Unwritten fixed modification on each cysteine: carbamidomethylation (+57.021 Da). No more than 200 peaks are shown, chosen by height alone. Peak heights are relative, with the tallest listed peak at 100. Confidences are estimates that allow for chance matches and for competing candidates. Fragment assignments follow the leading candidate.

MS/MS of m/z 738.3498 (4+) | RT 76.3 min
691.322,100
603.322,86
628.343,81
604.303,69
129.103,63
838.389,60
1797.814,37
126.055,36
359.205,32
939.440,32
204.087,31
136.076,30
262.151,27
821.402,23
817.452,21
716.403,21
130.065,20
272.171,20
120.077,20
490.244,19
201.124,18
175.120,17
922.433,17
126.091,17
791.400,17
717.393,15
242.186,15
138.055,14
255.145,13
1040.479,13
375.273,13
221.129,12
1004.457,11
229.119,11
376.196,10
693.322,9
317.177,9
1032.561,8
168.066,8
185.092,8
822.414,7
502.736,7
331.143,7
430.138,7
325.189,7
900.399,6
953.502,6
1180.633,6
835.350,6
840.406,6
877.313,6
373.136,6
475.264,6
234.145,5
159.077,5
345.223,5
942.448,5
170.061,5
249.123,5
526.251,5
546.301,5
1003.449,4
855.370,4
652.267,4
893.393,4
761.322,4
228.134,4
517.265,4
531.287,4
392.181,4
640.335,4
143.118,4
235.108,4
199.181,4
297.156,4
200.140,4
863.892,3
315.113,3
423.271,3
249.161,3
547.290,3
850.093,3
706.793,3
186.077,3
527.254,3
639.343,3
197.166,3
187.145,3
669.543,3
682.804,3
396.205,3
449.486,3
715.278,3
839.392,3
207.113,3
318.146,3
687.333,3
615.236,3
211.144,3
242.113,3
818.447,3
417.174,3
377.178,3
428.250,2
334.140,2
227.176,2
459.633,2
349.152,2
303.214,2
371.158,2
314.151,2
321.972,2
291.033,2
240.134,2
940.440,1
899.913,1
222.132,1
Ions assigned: 175.120 = y1 +R | 272.171 = y2 +P | 359.205 = y3 +S | 490.244 = y4 +M | 691.322 = y6 +SN | 838.389 = y7 +F | 939.440 = y8 +T | 1040.479 = y9 +T | 242.186 = b2 +KI | 863.892 = b15^2 | 1797.814 = b16 +A | 255.145 = y2-NH3 | 855.370 = b15-NH3^2 | 315.113 = int PGC | 331.143 = int FSN-H2O | 349.152 = int FSN | 430.138 = int PGCD | 136.076 = Imm-Y | 839.392 = y7+i | 940.440 = y8+i
Leading candidate: KIPGCDFNADYKESTAITTFSNMSPR - 0.90
Elemental formula: C127H196N34O43S2 | Error: +2.2 ppm | Explained intensity: 31% | Bond coverage: 11 of 25 | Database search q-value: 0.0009 | Precursor neutral mass: 2949.370 Da

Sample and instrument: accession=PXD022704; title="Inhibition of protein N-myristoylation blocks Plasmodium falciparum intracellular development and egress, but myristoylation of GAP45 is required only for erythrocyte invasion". Taxonomy: Plasmodium falciparum 3D7. Conditions of this sample: strain: 3D7; material: schizont-stage parasites (saponin-lysed infected erythrocytes); treatment: vehicle (DMSO); time: 11 hours labelling, 34 to 45 hours post-invasion; medium: RPMI 1640 with Albumax II; extract: YnMyr-labelled proteins, neutravidin enriched. Cleavage enzyme: trypsin. Instrument: Q Exactive.